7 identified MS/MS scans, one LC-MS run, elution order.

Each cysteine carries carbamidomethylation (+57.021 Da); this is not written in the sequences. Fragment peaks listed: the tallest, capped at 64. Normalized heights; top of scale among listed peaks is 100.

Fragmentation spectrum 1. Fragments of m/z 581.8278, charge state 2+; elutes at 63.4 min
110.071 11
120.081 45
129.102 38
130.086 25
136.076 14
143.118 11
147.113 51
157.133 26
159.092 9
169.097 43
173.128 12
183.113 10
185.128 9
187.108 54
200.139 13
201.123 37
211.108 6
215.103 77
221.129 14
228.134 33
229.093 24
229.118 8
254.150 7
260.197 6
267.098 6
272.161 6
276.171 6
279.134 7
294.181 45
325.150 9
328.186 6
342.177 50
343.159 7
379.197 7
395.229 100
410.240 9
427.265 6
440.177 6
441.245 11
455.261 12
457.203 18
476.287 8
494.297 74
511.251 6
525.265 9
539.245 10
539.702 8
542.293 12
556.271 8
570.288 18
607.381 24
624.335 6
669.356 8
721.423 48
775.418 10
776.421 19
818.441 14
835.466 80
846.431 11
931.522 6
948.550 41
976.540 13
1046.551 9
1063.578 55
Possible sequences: {"VDLNNIVTFK": "99%"}
Elemental formula: C53H87N13O16 | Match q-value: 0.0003
Matched peaks:
110.071 11 ?
120.081 45 Imm-F
129.102 38 y1-H2O
130.086 25 y1-NH3
136.076 14 ?
143.118 11 ?
147.113 51 y1
157.133 26 ?
159.092 9 ?
169.097 43 ?
173.128 12 int(VT-CO)
183.113 10 int(VT-H2O)
185.128 9 ?
187.108 54 a2
200.139 13 int(LN-CO)
201.123 37 int(VT)
211.108 6 ?
215.103 77 b2
221.129 14 ?
228.134 33 int(LN)
229.093 24 int(NN)
229.118 8 int(DL)
254.150 7 ?
260.197 6 ?
267.098 6 ?
272.161 6 ?
276.171 6 y2-H2O
279.134 7 ?
294.181 45 y2
325.150 9 ?
328.186 6 b3
342.177 50 int(LNN)
343.159 7 int(DLN)
379.197 7 ?
395.229 100 y3
410.240 9 ?
427.265 6 ?
440.177 6 ?
441.245 11 int(NNIV)
455.261 12 int(LNNI)
457.203 18 int(DLNN)
476.287 8 y4-H2O
494.297 74 y4
511.251 6 ?
525.265 9 ?
539.245 10 b5-NH3
539.702 8 ?
542.293 12 ?
556.271 8 b5
570.288 18 ?
607.381 24 y5
624.335 6 ?
669.356 8 b6
721.423 48 y6
775.418 10 ?
776.421 19 ?
818.441 14 y7-NH3
835.466 80 y7
846.431 11 ?
931.522 6 y8-NH3
948.550 41 y8
976.540 13 ?
1046.551 9 y9-NH3
1063.578 55 y9

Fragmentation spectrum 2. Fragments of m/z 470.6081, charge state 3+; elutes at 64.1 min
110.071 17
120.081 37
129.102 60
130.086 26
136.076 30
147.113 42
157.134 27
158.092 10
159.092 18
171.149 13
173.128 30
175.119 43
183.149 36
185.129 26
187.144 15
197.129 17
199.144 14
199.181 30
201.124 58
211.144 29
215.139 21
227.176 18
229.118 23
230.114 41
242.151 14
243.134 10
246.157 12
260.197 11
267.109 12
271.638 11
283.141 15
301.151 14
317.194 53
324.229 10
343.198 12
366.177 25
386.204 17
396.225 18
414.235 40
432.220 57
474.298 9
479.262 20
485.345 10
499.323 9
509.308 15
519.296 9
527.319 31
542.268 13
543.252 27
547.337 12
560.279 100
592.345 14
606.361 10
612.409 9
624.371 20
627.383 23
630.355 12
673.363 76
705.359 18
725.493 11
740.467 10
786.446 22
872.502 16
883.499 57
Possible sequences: {"IATQIPLLQDAAR": "99%"}
Elemental formula: C62H108N18O19 | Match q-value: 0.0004
Matched peaks:
110.071 17 ?
120.081 37 ?
129.102 60 ?
130.086 26 ?
136.076 30 ?
147.113 42 ?
157.134 27 a2
158.092 10 y1-NH3
159.092 18 ?
171.149 13 ?
173.128 30 ?
175.119 43 y1
183.149 36 int(IP-CO)
185.129 26 b2
187.144 15 ?
197.129 17 ?
199.144 14 ?
199.181 30 int(LL-CO)
201.124 58 ?
211.144 29 int(IP)
215.139 21 ?
227.176 18 int(LL)
229.118 23 ?
230.114 41 int(TQ)
242.151 14 int(QI)
243.134 10 ?
246.157 12 y2
260.197 11 ?
267.109 12 ?
271.638 11 y5-H2O++
283.141 15 int(ATQ-H2O)
301.151 14 int(ATQ)
317.194 53 y3
324.229 10 int(IPL)
343.198 12 int(TQI)
366.177 25 ?
386.204 17 ?
396.225 18 b4-H2O
414.235 40 b4
432.220 57 y4
474.298 9 ?
479.262 20 ?
485.345 10 ?
499.323 9 a5
509.308 15 b5-H2O
519.296 9 ?
527.319 31 b5
542.268 13 y5-H2O
543.252 27 y5-NH3
547.337 12 ?
560.279 100 y5
592.345 14 ?
606.361 10 b6-H2O
612.409 9 ?
624.371 20 b6
627.383 23 ?
630.355 12 ?
673.363 76 y6
705.359 18 ?
725.493 11 ?
740.467 10 ?
786.446 22 y7
872.502 16 ?
883.499 57 y8

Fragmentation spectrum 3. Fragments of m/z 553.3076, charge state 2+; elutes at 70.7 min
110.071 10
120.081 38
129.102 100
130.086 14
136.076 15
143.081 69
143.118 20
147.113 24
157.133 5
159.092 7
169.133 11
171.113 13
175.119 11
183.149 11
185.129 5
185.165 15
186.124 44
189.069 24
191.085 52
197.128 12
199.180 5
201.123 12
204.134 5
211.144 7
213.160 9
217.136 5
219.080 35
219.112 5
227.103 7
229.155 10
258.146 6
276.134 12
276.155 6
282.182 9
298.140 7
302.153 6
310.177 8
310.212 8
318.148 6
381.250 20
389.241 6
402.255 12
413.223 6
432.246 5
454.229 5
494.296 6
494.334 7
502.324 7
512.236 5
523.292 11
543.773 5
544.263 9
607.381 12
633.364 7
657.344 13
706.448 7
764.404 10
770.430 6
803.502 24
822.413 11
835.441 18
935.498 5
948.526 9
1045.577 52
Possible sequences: {"VALGWFLDGK": "99%"}
Elemental formula: C54H80N12O13 | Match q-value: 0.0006
Matched peaks:
110.071 10 ?
120.081 38 Imm-F
129.102 100 y1-H2O
130.086 14 y1-NH3
136.076 15 ?
143.081 69 ?
143.118 20 a2
147.113 24 y1
157.133 5 ?
159.092 7 Imm-W
169.133 11 ?
171.113 13 b2
175.119 11 ?
183.149 11 ?
185.129 5 ?
185.165 15 ?
186.124 44 y2-H2O
189.069 24 ?
191.085 52 ?
197.128 12 ?
199.180 5 ?
201.123 12 ?
204.134 5 y2
211.144 7 ?
213.160 9 ?
217.136 5 ?
219.080 35 ?
219.112 5 ?
227.103 7 ?
229.155 10 ?
258.146 6 ?
276.134 12 ?
276.155 6 ?
282.182 9 ?
298.140 7 ?
302.153 6 ?
310.177 8 ?
310.212 8 ?
318.148 6 ?
381.250 20 ?
389.241 6 ?
402.255 12 ?
413.223 6 ?
432.246 5 y4
454.229 5 ?
494.296 6 ?
494.334 7 ?
502.324 7 ?
512.236 5 ?
523.292 11 ?
543.773 5 ?
544.263 9 ?
607.381 12 ?
633.364 7 ?
657.344 13 ?
706.448 7 ?
764.404 10 ?
770.430 6 ?
803.502 24 ?
822.413 11 y7
835.441 18 ?
935.498 5 y8
948.526 9 ?
1045.577 52 ?

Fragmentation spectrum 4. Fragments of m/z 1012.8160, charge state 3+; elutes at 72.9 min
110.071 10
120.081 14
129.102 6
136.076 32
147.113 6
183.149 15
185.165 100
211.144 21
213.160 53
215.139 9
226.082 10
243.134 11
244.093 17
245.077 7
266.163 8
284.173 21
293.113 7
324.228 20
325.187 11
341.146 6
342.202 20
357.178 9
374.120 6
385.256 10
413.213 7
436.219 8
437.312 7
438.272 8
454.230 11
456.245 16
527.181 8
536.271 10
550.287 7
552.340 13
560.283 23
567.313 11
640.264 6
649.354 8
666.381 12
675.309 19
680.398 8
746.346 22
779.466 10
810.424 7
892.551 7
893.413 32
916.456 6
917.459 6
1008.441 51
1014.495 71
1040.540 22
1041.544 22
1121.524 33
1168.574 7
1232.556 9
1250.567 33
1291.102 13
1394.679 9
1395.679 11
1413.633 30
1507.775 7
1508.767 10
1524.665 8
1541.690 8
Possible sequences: {"VIENPLLLDEETEQYEIDFADFEHK": "99%"}
Elemental formula: C137H202N30O48 | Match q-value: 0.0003
Matched peaks:
110.071 10 Imm-H
120.081 14 Imm-F
129.102 6 y1-H2O
136.076 32 Imm-Y
147.113 6 y1
183.149 15 int(PL-CO)
185.165 100 a2
211.144 21 int(PL)
213.160 53 b2
215.139 9 int(IE-CO)
226.082 10 int(EN-H2O)
243.134 11 int(IE)
244.093 17 int(EN)
245.077 7 int(DE)
266.163 8 y2-H2O
284.173 21 y2
293.113 7 int(YE)
324.228 20 int(PLL)
325.187 11 int(NPL)
341.146 6 int(ENP)
342.202 20 b3
357.178 9 int(IEN)
374.120 6 int(DEE)
385.256 10 ?
413.213 7 y3
436.219 8 ?
437.312 7 int(PLLL)
438.272 8 int(NPLL)
454.230 11 int(IENP)
456.245 16 b4
527.181 8 ?
536.271 10 b5-NH3
550.287 7 ?
552.340 13 int(PLLLD)
560.283 23 y4
567.313 11 ?
640.264 6 ?
649.354 8 b6-NH3
666.381 12 b6
675.309 19 y5
680.398 8 ?
746.346 22 y6
779.466 10 b7
810.424 7 ?
892.551 7 b8
893.413 32 y7
916.456 6 ?
917.459 6 ?
1008.441 51 y8
1014.495 71 ?
1040.540 22 ?
1041.544 22 ?
1121.524 33 y9
1168.574 7 ?
1232.556 9 y10-H2O
1250.567 33 y10
1291.102 13 y21++
1394.679 9 ?
1395.679 11 ?
1413.633 30 y11
1507.775 7 ?
1508.767 10 ?
1524.665 8 y12-NH3
1541.690 8 y12

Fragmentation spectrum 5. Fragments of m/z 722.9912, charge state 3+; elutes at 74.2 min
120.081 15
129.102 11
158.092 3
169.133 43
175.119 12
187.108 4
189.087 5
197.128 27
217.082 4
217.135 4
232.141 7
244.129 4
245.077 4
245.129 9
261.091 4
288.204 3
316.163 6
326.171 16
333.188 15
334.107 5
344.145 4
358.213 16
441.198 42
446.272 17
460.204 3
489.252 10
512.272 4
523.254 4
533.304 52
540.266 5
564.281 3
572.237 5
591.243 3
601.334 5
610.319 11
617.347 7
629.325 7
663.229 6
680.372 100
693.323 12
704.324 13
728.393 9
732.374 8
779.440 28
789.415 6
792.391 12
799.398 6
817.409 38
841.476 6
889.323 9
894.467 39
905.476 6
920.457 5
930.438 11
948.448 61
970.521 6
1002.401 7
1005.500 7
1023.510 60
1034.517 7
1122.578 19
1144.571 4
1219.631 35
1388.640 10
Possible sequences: {"ADM[Oxidation]VDDPELMELVEM[Oxidation]EIR": "90%"}
Elemental formula: C89H147N21O35S3 | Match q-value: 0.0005
Matched peaks:
120.081 15 ?
129.102 11 ?
158.092 3 y1-NH3
169.133 43 ?
175.119 12 y1
187.108 4 ?
189.087 5 ?
197.128 27 ?
217.082 4 ?
217.135 4 ?
232.141 7 ?
244.129 4 ?
245.077 4 ?
245.129 9 ?
261.091 4 ?
288.204 3 y2
316.163 6 ?
326.171 16 ?
333.188 15 ?
334.107 5 b3
344.145 4 ?
358.213 16 ?
441.198 42 ?
446.272 17 ?
460.204 3 ?
489.252 10 ?
512.272 4 ?
523.254 4 ?
533.304 52 ?
540.266 5 ?
564.281 3 y4
572.237 5 ?
591.243 3 ?
601.334 5 ?
610.319 11 ?
617.347 7 ?
629.325 7 y5-CH4SO
663.229 6 b6
680.372 100 ?
693.323 12 y5
704.324 13 ?
728.393 9 y6-CH4SO
732.374 8 ?
779.440 28 ?
789.415 6 ?
792.391 12 y6
799.398 6 ?
817.409 38 ?
841.476 6 y7-CH4SO
889.323 9 b8
894.467 39 ?
905.476 6 y7
920.457 5 ?
930.438 11 ?
948.448 61 ?
970.521 6 y8-CH4SO
1002.401 7 b9
1005.500 7 ?
1023.510 60 ?
1034.517 7 y8
1122.578 19 ?
1144.571 4 ?
1219.631 35 ?
1388.640 10 ?

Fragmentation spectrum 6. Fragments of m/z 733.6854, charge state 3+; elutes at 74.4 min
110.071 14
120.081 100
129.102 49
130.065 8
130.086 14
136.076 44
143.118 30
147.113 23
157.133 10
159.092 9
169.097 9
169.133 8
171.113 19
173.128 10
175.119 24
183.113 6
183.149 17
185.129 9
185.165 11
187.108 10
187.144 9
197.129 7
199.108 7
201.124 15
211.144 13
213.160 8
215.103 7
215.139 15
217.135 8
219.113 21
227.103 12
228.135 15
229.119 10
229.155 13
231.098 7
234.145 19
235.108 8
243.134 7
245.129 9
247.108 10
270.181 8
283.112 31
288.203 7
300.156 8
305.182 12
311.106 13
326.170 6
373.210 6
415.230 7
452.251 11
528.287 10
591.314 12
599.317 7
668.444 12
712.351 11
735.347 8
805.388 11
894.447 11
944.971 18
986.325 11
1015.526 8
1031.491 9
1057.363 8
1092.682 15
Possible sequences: {"M[Oxidation]YTGNQLRDMFLNFFASK": "90%"}
Elemental formula: C99H147N25O28S2 | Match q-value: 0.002
Matched peaks:
110.071 14 ?
120.081 100 Imm-F
129.102 49 y1-H2O
130.065 8 ?
130.086 14 y1-NH3
136.076 44 Imm-Y
143.118 30 ?
147.113 23 y1
157.133 10 ?
159.092 9 ?
169.097 9 ?
169.133 8 ?
171.113 19 ?
173.128 10 ?
175.119 24 ?
183.113 6 ?
183.149 17 ?
185.129 9 ?
185.165 11 ?
187.108 10 ?
187.144 9 ?
197.129 7 ?
199.108 7 ?
201.124 15 ?
211.144 13 ?
213.160 8 ?
215.103 7 ?
215.139 15 ?
217.135 8 ?
219.113 21 ?
227.103 12 ?
228.135 15 ?
229.119 10 ?
229.155 13 ?
231.098 7 ?
234.145 19 y2
235.108 8 ?
243.134 7 ?
245.129 9 ?
247.108 10 b2-CH4SO
270.181 8 ?
283.112 31 a2
288.203 7 ?
300.156 8 ?
305.182 12 y3
311.106 13 b2
326.170 6 ?
373.210 6 ?
415.230 7 ?
452.251 11 y4
528.287 10 ?
591.314 12 ?
599.317 7 y5
668.444 12 ?
712.351 11 prec-CH4SO+++
735.347 8 ?
805.388 11 ?
894.447 11 y15++
944.971 18 y16++
986.325 11 ?
1015.526 8 ?
1031.491 9 b9-CH4SO
1057.363 8 ?
1092.682 15 ?

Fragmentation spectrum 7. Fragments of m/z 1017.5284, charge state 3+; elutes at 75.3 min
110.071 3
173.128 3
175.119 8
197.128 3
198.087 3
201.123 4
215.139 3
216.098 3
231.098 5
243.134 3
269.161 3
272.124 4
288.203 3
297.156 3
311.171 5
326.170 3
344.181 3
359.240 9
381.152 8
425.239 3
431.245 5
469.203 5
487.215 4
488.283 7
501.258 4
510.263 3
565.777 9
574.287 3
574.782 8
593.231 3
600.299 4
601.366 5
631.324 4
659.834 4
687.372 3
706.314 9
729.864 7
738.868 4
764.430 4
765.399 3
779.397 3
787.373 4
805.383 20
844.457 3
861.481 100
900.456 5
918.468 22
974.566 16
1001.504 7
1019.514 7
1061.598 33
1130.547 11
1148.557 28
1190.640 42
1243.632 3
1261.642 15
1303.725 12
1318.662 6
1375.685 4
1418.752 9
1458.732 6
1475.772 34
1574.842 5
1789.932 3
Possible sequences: {"ENHPDIVITEIGGTVGDIESLPYLEAIR": "99%"}
Elemental formula: C135H216N34O46 | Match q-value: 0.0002
Matched peaks:
110.071 3 Imm-H
173.128 3 int(TV-CO)
175.119 8 y1
197.128 3 int(IT-H2O)
198.087 3 ?
201.123 4 int(TV)
215.139 3 int(IT)
216.098 3 a2
231.098 5 int(TE)
243.134 3 int(EI)
269.161 3 ?
272.124 4 int(VGD)
288.203 3 y2
297.156 3 ?
311.171 5 ?
326.170 3 int(PDI)
344.181 3 int(ITE)
359.240 9 y3
381.152 8 b3
425.239 3 int(PDIV)
431.245 5 y7++
469.203 5 ?
487.215 4 ?
488.283 7 y4
501.258 4 b9-H2O++
510.263 3 b9++
565.777 9 b10-H2O++
574.287 3 int(PYLEA)
574.782 8 b10++
593.231 3 b5
600.299 4 ?
601.366 5 y5
631.324 4 b11++
659.834 4 b12++
687.372 3 int(PYLEAI)
706.314 9 b6
729.864 7 b14-H2O++
738.868 4 b14++
764.430 4 y6
765.399 3 ?
779.397 3 b15-H2O++
787.373 4 b7-H2O
805.383 20 b7
844.457 3 y7-NH3
861.481 100 y7
900.456 5 b8-H2O
918.468 22 b8
974.566 16 y8
1001.504 7 b9-H2O
1019.514 7 b9
1061.598 33 y9
1130.547 11 b10-H2O
1148.557 28 b10
1190.640 42 y10
1243.632 3 b11-H2O
1261.642 15 b11
1303.725 12 y11
1318.662 6 b12
1375.685 4 b13
1418.752 9 y12
1458.732 6 b14-H2O
1475.772 34 y13
1574.842 5 y14
1789.932 3 y17

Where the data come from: enzyme=trypsin. The instrument was Orbitrap Exploris 480, and the fragmentation method was HCD.